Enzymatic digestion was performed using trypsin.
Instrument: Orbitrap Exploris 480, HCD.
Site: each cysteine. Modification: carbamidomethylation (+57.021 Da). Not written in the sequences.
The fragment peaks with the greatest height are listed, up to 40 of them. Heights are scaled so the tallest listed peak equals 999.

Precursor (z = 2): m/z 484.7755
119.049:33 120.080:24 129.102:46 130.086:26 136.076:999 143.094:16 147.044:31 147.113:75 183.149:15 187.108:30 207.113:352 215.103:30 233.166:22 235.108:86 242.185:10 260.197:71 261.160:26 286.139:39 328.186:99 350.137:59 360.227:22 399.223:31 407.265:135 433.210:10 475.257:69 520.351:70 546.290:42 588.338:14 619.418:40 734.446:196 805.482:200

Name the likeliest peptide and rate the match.
  YADVIFLK (prob. 99%)

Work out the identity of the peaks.
imm Y: 136.076
a2: 207.113
y7: 805.482
y6: 734.446
y3: 407.265
internal-DVI: 328.186
b2: 235.108
y1: 147.113
y2: 260.197
y4: 520.351
internal-DVIF: 475.257
b3: 350.137
y1-H2O: 129.102
y5: 619.418
internal-ADV: 286.139
internal-ADVI: 399.223
internal-DV-CO: 187.108
internal-DV: 215.103
y1-NH3: 130.086
internal-IF: 261.160
imm F: 120.080
internal-VIF: 360.227
internal-IF-CO: 233.166
y2-H2O: 242.185